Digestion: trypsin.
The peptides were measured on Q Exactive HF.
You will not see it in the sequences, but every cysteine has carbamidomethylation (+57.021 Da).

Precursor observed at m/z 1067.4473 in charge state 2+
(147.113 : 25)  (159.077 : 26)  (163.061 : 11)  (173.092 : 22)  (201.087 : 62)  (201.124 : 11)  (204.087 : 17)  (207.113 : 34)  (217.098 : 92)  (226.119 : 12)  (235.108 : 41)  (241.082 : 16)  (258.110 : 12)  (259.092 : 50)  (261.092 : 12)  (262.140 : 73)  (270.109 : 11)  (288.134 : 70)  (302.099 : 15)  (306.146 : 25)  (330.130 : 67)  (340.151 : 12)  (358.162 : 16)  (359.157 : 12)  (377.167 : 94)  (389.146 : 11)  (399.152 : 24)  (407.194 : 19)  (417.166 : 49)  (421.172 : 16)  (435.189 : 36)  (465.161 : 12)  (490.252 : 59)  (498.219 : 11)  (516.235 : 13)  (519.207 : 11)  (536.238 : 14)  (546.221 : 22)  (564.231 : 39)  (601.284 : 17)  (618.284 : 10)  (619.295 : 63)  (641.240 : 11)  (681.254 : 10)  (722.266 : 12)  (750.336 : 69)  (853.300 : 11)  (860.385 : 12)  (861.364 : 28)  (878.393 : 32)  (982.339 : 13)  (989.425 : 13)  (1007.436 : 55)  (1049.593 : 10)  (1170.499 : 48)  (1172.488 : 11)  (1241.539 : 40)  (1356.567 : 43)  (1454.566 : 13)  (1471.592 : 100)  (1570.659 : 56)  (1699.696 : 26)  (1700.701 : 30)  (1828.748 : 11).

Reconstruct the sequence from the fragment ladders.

With a charge of 2+, the precursor at m/z 1067.4473 amounts to 2132.880 Da as a neutral molecule.

y fragments, read from the C-terminus, starting with one water and one proton (19.018):
y1 147.113: +128.095 = K
y2 262.140: +115.027 = D
y3 377.167: +115.027 = D
y4 490.252: +113.085 = L/I
y5 619.295: +129.043 = E
y6 750.336: +131.041 = M
y7 878.393: +128.057 = Q
y8 1007.436: +129.043 = E
y9 1170.499: +163.063 = Y
y10 1241.539: +71.040 = A
y11 1356.567: +115.028 = D
y12 1471.592: +115.025 = D
y13 1570.659: +99.067 = V
y14 1699.696: +129.037 = E
y15 1828.748: +129.052 = E
Delta (MH+ - last y): 305.14 = a stretch of undetermined residues

b-ion series, N-terminus onward, starting at 1.007 (a proton):
b2 235.108: +234.101 = possibly A + Y, or F + S, or H + P
b3 306.146: +71.038 = A
b4 435.189: +129.043 = E
b5 564.231: +129.042 = E

Together the steps give {234.101}AEEVDDAYEQMELDDK, with each open stretch written as its mass. L is written for L/I.

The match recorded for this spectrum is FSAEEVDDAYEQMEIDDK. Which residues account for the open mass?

FS weighs 234.100, for the gap of 234.101.
Peptide mass: 2132.873 Da (calculated).

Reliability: 99%
Ion assignments:
147.113 → y1+
262.140 → y2+
377.167 → y3+
490.252 → y4+
619.295 → y5+
750.336 → y6+
878.393 → y7+
1007.436 → y8+
1170.499 → y9+
1241.539 → y10+
1356.567 → y11+
1471.592 → y12+
1570.659 → y13+
1699.696 → y14+
1828.748 → y15+
235.108 → b2+
306.146 → b3+
435.189 → b4+
564.231 → b5+
359.157 → y3-H2O+
601.284 → y5-H2O+
860.385 → y7-H2O+
861.364 → y7-NH3+
989.425 → y8-H2O+
1454.566 → y12-NH3+
217.098 → b2-H2O+
288.134 → b3-H2O+
546.221 → b5-H2O+
207.113 → a2+
407.194 → a4+
536.238 → a5+
159.077 → internal SA
173.092 → internal AE-CO
201.087 → internal AE
241.082 → internal EE-H2O
258.110 → internal EQ
259.092 → internal EE
261.092 → internal ME
302.099 → internal DDA
330.130 → internal AEE
340.151 → internal EEV-H2O
358.162 → internal EEV
417.166 → internal SAEE
421.172 → internal YEQ
465.161 → internal DDAY
1700.701 → y14+ isotope